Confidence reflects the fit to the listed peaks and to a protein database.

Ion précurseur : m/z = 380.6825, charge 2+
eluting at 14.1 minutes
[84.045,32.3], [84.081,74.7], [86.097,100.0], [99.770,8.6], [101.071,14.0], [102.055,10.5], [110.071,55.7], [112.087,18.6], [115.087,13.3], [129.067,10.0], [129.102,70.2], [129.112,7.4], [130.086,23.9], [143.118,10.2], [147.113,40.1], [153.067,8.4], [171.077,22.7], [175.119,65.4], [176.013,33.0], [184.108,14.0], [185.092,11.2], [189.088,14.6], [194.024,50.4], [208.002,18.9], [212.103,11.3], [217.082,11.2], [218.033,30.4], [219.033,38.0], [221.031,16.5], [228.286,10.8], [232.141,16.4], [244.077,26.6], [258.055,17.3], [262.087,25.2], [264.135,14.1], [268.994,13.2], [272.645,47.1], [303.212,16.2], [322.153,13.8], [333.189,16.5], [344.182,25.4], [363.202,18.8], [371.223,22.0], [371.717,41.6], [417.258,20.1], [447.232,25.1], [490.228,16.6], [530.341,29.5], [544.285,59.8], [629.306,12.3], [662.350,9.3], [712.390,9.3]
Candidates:
* TDPNTGR | 98%
PTMs: none
Molecular formula: C29H49N11O13
Share of listed intensity explained: 22%
Species: Bombyx mori
Measured neutral mass: 759.350 Da
Fragment annotation: 112.087 (Imm-R-NH3), 129.112 (Imm-R), 175.119 (y1), 189.088 (a2), 217.082 (b2), 232.141 (y2), 264.135 (y5-NH3²⁺), 272.645 (y5²⁺), 333.189 (y3), 447.232 (y4), 544.285 (y5)

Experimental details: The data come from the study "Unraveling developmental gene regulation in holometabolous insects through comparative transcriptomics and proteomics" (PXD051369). Sample from Bombyx mori. Proteolysis: trypsin. The spectra come from Orbitrap Exploris 480, and fragmentation was by HCD.